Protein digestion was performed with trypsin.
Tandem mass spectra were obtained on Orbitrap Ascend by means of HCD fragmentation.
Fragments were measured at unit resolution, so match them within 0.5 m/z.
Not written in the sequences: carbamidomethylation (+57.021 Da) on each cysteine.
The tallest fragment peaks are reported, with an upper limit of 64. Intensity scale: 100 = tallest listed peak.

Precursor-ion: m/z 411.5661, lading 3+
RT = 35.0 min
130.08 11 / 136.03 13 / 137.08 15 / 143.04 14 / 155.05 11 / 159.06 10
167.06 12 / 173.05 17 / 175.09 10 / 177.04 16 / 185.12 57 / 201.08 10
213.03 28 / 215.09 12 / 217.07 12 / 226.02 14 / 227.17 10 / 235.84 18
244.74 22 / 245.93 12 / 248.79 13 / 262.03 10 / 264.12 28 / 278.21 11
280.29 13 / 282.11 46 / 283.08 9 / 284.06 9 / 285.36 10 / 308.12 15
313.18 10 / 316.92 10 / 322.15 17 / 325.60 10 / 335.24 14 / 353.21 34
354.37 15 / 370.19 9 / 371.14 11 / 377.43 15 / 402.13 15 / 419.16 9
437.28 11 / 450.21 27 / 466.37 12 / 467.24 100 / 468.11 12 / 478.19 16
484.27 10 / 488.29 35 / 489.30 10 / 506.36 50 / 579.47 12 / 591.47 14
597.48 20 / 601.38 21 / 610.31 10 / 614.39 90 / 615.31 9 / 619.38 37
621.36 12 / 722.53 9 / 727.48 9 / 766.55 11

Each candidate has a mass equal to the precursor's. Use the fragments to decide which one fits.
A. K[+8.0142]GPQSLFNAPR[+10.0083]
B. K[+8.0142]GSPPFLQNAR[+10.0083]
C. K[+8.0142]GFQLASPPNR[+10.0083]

Choice A (K[+8.0142]GPQSLFNAPR[+10.0083]). The counts of b and y ions that match are 12 for A, 3 for B and 4 for C.

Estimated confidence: 0.99
Annotated peaks:
ion	m/z
y1+	185.12
y2-H2O+	264.12
y2+	282.11
y3-H2O+	335.24
y3+	353.21
b4+	419.16
y4-NH3+	450.21
y4+	467.24
y4+ M+1	468.11
b5-H2O+	488.29
b5-H2O+ M+1	489.30
b5+	506.36
b6-H2O+	601.38
y5+	614.39
y5+ M+1	615.31
b6+	619.38
y6+	727.48